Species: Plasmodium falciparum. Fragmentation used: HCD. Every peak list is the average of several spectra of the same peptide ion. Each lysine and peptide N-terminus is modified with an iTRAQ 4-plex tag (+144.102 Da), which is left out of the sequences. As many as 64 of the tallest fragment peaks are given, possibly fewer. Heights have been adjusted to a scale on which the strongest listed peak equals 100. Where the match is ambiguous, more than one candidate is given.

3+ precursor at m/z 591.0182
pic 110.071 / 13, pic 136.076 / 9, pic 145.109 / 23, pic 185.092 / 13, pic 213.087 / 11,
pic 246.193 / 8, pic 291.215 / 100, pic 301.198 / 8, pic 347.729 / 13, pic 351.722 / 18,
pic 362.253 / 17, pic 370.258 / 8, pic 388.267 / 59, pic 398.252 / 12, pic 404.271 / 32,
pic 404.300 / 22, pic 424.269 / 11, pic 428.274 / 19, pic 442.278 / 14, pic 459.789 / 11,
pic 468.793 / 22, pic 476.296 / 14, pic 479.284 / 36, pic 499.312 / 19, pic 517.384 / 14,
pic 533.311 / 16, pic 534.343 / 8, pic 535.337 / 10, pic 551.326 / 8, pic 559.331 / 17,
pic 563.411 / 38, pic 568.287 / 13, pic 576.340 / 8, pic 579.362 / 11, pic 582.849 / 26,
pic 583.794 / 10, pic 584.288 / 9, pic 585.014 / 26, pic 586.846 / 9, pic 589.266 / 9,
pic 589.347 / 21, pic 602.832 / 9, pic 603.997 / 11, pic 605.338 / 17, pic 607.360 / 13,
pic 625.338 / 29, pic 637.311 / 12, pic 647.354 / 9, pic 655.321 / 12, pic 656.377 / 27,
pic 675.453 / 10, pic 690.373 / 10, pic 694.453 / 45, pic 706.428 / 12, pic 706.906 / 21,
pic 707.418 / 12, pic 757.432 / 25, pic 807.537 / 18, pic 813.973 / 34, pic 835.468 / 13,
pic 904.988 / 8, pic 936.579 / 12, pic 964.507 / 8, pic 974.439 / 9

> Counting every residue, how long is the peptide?
Length: 11 residues.

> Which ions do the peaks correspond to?
- y1 +K, 291.215
- y2 +K, 563.411
- y3 +M, 694.453
- y3 2+, 347.729
- y4 +I, 807.537
- y4 2+, 404.271
- y5 +E, 936.579
- y5 2+, 468.793
- y6 2+ +E, 533.311
- y7 2+ +V, 582.849
- y8 2+ +F, 656.377
- y9 2+ +T, 706.906
- y10 2+ +T, 757.432
- b4, 607.360
- b5 +V, 706.428
- b6 +E, 835.468
- b7 +E, 964.507
- y5-H2O 2+, 459.789
- b3-H2O, 442.278
- b4-H2O, 589.347
- a4, 579.362
- precursor-H2O 3+, 585.014
- intact tag, 145.109
- y9 2+ 13C, 707.418

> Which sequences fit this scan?
LTTFVEEIMKK [99%]

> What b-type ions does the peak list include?
b4, b5, b6 and b7.